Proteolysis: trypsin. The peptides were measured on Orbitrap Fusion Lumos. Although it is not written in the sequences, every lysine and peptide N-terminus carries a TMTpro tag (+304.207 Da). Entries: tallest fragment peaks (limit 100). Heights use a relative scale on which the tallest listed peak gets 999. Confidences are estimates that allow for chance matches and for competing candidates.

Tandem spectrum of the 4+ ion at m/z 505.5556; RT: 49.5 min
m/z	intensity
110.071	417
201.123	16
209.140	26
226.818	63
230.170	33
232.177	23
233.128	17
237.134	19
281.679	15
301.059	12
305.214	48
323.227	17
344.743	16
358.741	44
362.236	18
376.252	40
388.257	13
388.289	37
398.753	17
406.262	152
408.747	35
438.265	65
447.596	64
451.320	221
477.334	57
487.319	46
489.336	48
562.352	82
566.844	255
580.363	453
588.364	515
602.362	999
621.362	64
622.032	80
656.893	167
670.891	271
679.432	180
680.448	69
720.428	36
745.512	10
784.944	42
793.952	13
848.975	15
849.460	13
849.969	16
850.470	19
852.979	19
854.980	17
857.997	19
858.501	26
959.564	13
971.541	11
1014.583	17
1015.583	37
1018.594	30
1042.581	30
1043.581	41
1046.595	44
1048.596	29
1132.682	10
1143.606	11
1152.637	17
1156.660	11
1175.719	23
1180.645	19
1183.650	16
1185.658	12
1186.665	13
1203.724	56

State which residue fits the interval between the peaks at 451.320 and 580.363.
gap=129.043; residue=glutamate (E); residue mass=129.043

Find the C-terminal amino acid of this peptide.
Lysine, K.

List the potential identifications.
1. ALARPYVGAHVEK [99%]

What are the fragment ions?
602.362: b9^2+, 580.363: y2, 110.071: Imm-H, 670.891: b10^2+, 566.844: b8^2+, 451.320: y1, 679.432: y3, 562.352: y2-H2O, 447.596: b10^3+, 1203.724: b9, 305.214: whole tag, 489.336: b2, 358.741: b4^2+, 784.944: b12^2+, 376.252: b1, 720.428: b11^2+, 408.747: y4^2+, 209.140: internal HV-CO, 1175.719: a9, 237.134: internal HV, 398.753: b5-NH3^2+, 281.679: y2-H2O^2+, 959.564: b6-NH3, 1132.682: b8

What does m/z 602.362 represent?
The peak at m/z 602.362 belongs to b9^2+, i.e. the first 9 residues (ALARPYVGA), charge 2+.

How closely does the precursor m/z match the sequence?
The calculated m/z is 505.5553, so the error is +0.5 ppm.